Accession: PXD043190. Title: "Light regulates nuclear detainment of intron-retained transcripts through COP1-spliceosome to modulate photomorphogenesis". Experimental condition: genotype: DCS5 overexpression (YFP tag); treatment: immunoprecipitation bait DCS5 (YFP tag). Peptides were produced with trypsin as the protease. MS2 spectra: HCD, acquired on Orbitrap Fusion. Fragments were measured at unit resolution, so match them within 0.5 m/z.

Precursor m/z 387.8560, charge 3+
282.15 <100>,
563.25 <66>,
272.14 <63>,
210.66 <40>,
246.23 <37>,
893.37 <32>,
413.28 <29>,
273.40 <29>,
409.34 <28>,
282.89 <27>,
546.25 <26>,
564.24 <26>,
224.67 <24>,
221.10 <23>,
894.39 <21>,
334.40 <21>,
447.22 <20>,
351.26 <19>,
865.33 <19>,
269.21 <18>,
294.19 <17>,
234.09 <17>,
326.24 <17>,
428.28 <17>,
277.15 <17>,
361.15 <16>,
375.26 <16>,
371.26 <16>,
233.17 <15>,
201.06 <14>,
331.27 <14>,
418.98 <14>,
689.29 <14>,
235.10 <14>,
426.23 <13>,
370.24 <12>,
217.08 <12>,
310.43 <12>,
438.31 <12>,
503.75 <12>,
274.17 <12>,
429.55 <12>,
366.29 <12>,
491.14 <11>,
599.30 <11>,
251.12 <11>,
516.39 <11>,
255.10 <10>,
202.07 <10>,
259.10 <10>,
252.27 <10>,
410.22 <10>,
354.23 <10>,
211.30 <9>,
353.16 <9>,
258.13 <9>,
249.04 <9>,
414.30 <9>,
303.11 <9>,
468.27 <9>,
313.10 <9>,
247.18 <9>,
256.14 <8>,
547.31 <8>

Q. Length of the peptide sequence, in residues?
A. The peptide has 10 residues.

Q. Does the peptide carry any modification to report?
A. Modifications to report: none.

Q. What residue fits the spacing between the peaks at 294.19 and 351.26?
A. The step is 57.07; glycine (G) has residue mass 57.02 and matches it.

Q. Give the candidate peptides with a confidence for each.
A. HRGPDWSGLH
Estimated probability: 99%
Close rivals: n/a

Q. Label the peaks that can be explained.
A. 282.15 is b5^2; 563.25 is b5; 893.37 is b8; 413.28 is y4; 564.24 is b5+i; 224.67 is b4^2; 894.39 is b8+i; 447.22 is b8^2; 351.26 is b3; 269.21 is y2; 294.19 is b2; 326.24 is y3; 277.15 is b2-NH3; 375.26 is b6^2; 418.98 is b7^2; 503.75 is b9^2 or y9-H2O^2; 599.30 is y5; 414.30 is y4+i

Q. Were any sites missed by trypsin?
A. The sequence shows 1: after R2.